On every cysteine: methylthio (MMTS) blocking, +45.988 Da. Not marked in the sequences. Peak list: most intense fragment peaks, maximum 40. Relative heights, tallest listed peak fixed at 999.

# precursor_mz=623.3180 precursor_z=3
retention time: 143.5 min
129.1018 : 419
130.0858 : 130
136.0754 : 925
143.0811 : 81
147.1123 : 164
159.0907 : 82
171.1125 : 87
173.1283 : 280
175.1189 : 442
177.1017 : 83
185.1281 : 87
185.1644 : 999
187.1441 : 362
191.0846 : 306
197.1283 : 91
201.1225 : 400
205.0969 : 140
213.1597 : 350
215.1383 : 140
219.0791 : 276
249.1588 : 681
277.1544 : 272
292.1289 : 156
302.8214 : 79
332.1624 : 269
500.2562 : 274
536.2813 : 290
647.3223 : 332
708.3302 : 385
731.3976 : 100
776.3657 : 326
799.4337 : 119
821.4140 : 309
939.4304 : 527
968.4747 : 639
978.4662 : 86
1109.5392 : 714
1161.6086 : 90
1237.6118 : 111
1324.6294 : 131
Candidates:
- VLSMLSQGLYEFSTHR: 99%
Elemental formula: C83H130N22O25S
Error: +1.3 ppm
Backbone bonds with an ion: 9 of 15
Protein match: Protein BNI1 (BNI1, P41832)
Location: 416-431
Fragment annotation: 175.12: y1; 500.26: y4; 647.32: y5; 776.37: y6; 939.43: y7; 1109.54: y9; 1237.61: y10; 1324.63: y11; 213.16: b2; 185.16: a2; 171.11: internal-GL; 173.13: internal-LS-CO; 191.08: internal-SM-CO; 201.12: internal-LS; 219.08: internal-SM; 249.16: internal-LY-CO; 277.15: internal-LY; 332.16: internal-LSM; 136.08: immonium Y

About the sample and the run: The specimen is from Saccharomyces cerevisiae. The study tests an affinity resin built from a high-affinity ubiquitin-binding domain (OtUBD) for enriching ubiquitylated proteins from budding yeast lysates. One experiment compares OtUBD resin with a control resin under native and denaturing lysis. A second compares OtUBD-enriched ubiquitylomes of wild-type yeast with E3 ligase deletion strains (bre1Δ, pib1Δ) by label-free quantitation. Conditions of this sample: material: whole cell lysate, affinity pulldown eluate; medium: YPD; time: mid-exponential phase. Digestion: trypsin. Acquired on Q Exactive.